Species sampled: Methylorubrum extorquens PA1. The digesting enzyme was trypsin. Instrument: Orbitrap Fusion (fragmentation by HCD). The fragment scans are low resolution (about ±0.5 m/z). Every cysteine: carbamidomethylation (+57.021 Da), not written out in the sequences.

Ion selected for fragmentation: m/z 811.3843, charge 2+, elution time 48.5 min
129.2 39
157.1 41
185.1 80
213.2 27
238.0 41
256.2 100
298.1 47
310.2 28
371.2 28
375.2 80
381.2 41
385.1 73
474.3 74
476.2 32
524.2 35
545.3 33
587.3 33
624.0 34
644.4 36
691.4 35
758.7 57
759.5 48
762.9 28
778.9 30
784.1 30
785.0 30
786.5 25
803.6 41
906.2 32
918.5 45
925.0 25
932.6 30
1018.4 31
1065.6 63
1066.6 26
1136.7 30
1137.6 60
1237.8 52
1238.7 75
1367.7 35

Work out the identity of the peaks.
375.2 y3 +NNK | 474.3 y4 +V | 587.3 y5 +L | 644.4 y6 +G | 918.5 y8 +CN | 1065.6 y9 +F | 1136.7 y10 +A | 1237.8 y11 +T | 185.1 b2 +SP | 256.2 b3 +A | 385.1 b4 +E | 129.2 y1-H2O | 157.1 a2 | 1066.6 y9 iso1

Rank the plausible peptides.
SPAETAFCNGLVNNK (confidence 0.99)

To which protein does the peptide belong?
5,6,7,8-tetrahydromethanopterin hydro-lyase (Mchl_2169, B7KXE2), residues 32 to 46.

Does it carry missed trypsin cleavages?
None.

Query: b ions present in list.
b2, b3 and b4.

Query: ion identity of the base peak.
m/z 256.2 is due to b3, that is, the first 3 residues (SPA), charge 1+.